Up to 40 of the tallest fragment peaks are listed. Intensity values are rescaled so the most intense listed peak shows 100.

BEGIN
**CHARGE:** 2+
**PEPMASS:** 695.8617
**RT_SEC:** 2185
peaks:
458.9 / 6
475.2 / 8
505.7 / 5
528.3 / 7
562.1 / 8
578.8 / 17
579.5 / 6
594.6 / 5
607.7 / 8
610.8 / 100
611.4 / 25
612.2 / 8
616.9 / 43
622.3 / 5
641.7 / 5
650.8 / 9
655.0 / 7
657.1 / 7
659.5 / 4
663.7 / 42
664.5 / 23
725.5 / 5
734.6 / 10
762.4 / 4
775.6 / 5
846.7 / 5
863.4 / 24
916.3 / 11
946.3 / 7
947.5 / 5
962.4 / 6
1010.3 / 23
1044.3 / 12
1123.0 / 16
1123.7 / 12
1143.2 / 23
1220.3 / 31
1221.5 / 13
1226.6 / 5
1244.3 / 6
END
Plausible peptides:
1) [Carbamidomethyl]-LPLM[Oxidation]EC[Carbamidomethyl]VQVTK: 0.85
Modified residues: carbamidomethylation on the N-terminus, oxidation on M4 and carbamidomethylation on C6; Elemental formula: C59H103N15O19S2; Monoisotopic mass: 1389.6996 Da; Cleavages seen: 9 of 10; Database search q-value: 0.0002
Marked peaks: y4 = 475.2 | y8²⁺ = 505.7 | b4 = 528.3 | y9²⁺ = 562.1 | y10²⁺ = 610.8 | b5 = 657.1 | y7 = 863.4 | b7 = 916.3 | y8 = 1010.3 | b8 = 1044.3 | y9 = 1123.7 | b9 = 1143.2 | y10 = 1220.3 | y10 M+1 = 1221.5 | b10-H2O = 1226.6 | b10 = 1244.3

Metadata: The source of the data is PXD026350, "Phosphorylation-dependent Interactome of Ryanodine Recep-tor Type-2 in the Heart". Sample organism: Mus musculus. The peptides result from digestion with trypsin. Setup: LTQ Orbitrap Discovery, CID. Fragment m/z values are accurate only to about 0.5.